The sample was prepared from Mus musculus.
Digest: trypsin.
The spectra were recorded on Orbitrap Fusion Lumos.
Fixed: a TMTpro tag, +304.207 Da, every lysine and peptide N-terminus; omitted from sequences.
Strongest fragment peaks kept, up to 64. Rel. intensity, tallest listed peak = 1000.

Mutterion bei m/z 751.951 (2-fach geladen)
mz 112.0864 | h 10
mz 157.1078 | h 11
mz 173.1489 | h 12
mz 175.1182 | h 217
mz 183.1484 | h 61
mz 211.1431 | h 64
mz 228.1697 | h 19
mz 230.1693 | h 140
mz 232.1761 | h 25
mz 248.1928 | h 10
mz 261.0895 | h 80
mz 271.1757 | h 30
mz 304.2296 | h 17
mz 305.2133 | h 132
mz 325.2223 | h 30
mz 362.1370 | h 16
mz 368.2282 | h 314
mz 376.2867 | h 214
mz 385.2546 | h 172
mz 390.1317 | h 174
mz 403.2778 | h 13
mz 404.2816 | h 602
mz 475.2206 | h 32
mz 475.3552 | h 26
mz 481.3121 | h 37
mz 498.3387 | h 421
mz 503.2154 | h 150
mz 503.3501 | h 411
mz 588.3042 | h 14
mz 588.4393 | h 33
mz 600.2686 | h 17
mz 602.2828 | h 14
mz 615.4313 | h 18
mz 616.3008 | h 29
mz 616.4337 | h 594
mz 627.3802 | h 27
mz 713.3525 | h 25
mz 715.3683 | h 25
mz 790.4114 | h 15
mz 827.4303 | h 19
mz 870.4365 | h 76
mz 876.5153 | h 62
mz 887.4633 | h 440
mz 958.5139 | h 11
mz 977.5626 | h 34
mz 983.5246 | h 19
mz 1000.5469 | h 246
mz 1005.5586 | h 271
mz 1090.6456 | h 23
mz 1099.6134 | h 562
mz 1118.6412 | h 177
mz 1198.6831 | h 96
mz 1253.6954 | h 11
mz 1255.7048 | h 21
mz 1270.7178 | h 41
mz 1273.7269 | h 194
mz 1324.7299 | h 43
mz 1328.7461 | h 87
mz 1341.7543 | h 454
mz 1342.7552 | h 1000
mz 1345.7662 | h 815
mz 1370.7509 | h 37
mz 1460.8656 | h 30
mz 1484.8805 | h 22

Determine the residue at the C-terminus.
Residue: arginine (R).

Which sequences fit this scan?
VVLPM(diox)ELPIR
ID confidence: good, 90%

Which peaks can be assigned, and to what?
- immonium R-NH3, 112.0864
- y1-H2O, 157.1078
- y1, 175.1182
- LP-CO internal, 183.1484
- LP internal, 211.1431
- PM(diox) internal, 261.0895
- y2-NH3, 271.1757
- tag ion, 305.2133
- y3-NH3, 368.2282
- a1, 376.2867
- y3, 385.2546
- PM(diox)E internal, 390.1317
- b1, 404.2816
- a2, 475.3552
- y4-NH3, 481.3121
- y4, 498.3387
- LPM(diox)E internal, 503.2154
- b2, 503.3501
- a3, 588.4393
- PM(diox)ELP internal, 600.2686
- b3, 616.4337
- y5, 627.3802
- PM(diox)ELPI internal, 713.3525
- y6, 790.4114
- y7-NH3, 870.4365
- b5, 876.5153
- y7, 887.4633
- a6, 977.5626
- y8-NH3, 983.5246
- y8, 1000.5469
- b6, 1005.5586
- a7, 1090.6456
- y9, 1099.6134
- b7, 1118.6412

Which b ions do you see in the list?
b1, b2, b3, b5, b6 and b7.

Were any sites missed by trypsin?
Missed cleavages: none.

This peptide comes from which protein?
Cytochrome c oxidase subunit 2 (Mtco2, P00405), residues 142 to 151 (not unique: other genes encoding it, 1).